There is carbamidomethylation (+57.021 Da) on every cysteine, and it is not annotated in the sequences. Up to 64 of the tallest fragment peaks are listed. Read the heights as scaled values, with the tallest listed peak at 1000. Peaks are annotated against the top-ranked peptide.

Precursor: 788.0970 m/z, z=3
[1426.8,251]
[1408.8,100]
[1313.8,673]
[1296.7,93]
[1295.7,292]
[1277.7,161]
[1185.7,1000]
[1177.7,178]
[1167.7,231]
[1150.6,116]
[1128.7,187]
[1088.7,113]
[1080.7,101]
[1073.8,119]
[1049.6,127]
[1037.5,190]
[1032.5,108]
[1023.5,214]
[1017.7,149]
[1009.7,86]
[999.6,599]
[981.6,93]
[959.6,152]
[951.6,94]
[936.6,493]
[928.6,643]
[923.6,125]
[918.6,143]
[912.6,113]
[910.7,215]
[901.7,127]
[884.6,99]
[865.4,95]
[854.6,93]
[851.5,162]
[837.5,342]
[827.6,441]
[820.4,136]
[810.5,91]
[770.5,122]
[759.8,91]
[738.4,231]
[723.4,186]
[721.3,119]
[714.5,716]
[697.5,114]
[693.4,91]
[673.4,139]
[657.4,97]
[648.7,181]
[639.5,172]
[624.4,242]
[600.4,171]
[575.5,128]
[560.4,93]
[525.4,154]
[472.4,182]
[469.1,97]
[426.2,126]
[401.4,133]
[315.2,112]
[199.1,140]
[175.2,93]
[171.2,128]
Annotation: 171.2 a2, 175.2 y1, 199.1 b2, 401.4 y3, 472.4 y4, 600.4 y5, 624.4 b5, 657.4 y12++, 673.4 b12-H2O++, 697.5 y6-NH3, 714.5 y6, 723.4 b6, 810.5 y7-NH3, 820.4 b7-NH3 or y15++, 827.6 y7, 837.5 b7, 918.6 b8-H2O, 928.6 y8, 936.6 b8, 981.6 b18++ or y9-H2O, 999.6 y9, 1032.5 b9-NH3, 1049.6 b9, 1073.8 y19-H2O++, 1128.7 y10, 1167.7 y11-H2O, 1177.7 b10, 1185.7 y11, 1295.7 y12-H2O, 1296.7 y12-H2O isotope, 1313.8 y12, 1408.8 y13-H2O, 1426.8 y13
Candidate peptides:
1. VVYDFVNVIQGEATLNQALIR (prob. 99%)
Mods: none
Theoretical neutral mass: 2361.2692 Da
Error: -0.0 ppm
Cleavages seen: 16 of 20
Order taken from the database: Y3-F5

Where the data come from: Sample details: run type: fraction series; organism: Candidatus Nanohaloarchaeum antarcticus with Halorubrum lacusprofundi (enrichment co-culture); material: cells (whole cell protein extract); extract: SDS-PAGE gel slice, in-gel trypsin digest; fraction: gel slice below 52 kDa. Digestion of the proteins employed trypsin. Acquired on Orbitrap Fusion Lumos. Fragment tolerance: 0.5 m/z.